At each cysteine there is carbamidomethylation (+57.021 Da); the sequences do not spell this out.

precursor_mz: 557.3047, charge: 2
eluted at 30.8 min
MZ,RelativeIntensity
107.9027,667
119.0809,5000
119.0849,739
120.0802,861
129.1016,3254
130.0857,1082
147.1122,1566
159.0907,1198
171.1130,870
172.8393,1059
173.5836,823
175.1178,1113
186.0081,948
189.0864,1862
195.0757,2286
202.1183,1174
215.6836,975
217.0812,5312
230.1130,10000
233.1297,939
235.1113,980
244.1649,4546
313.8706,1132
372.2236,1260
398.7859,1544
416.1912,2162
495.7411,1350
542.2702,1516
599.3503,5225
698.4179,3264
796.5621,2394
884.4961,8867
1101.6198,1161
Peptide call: TQWVGAVGAPK (near certain, 99%)
Calculated monoisotopic mass: 1112.5978 Da
Bonds covered: 6 of 10
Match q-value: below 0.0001
Taxon: Flavobacterium johnsoniae
Order taken from the database: T1-Q2, G5-V7, G8-A9
Explained peaks: 129.10 is y(1)-H2O | 130.09 is y(1)-NH3 | 147.11 is y(1) | 159.09 is imm W | 171.11 is int(AV) | 202.12 is a(2) | 230.11 is b(2) | 244.16 is y(2) | 372.22 is y(4) | 416.19 is b(3) | 599.35 is y(7) | 698.42 is y(8) | 884.50 is y(9)

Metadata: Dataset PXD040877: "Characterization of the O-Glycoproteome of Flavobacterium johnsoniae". Sample from Flavobacterium johnsoniae UW101. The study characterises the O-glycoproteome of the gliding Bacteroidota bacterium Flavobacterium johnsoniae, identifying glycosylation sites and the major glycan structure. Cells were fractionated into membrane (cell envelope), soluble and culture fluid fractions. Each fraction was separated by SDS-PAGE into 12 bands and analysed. The sample: strain: UW101; extract: SDS-PAGE gel bands, trypsin digest. Proteins were proteolysed with trypsin. Instrument of acquisition: Orbitrap Fusion Lumos.